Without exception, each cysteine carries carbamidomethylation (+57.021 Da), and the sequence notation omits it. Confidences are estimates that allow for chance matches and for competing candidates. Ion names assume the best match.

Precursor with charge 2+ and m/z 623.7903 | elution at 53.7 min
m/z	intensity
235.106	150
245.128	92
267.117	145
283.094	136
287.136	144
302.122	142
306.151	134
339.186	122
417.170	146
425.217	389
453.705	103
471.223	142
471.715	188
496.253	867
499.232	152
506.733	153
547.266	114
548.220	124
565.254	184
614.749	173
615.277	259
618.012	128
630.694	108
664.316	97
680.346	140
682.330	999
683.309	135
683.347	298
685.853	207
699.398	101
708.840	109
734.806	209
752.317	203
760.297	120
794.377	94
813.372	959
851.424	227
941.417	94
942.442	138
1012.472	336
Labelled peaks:
- 235.106: b2+
- 417.170: b4-NH3+
- 425.217: y3+
- 471.223: y7++
- 496.253: y4+
- 506.733: y8++
- 548.220: b5-NH3+
- 565.254: b5+
- 615.277: precursor-NH3++
- 664.316: y5-H2O+
- 682.330: y5+
- 813.372: y6+
- 941.417: y7+
- 1012.472: y8+
Peptide call: SFAQMWASYR 0.99
Modified residues: none | Elemental formula: C57H79N15O15S | Monoisotopic mass: 1245.5601 Da | Intensity explained: 56% | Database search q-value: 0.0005 | Source protein: Calcineurin-like phosphoesterase domain-containing protein (CHLRE_17g718800v5, A0A2K3CQ45) | Location: 21-30 | Organism: Chlamydomonas reinhardtii | Residues the ladder does not order: S1-F2, S8-R10

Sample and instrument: The analysed material came from Chlamydomonas reinhardtii. Sample details: material: purified mitochondria; extract: immunoprecipitation eluate. Enzyme: trypsin. Acquisition instrument: Q Exactive.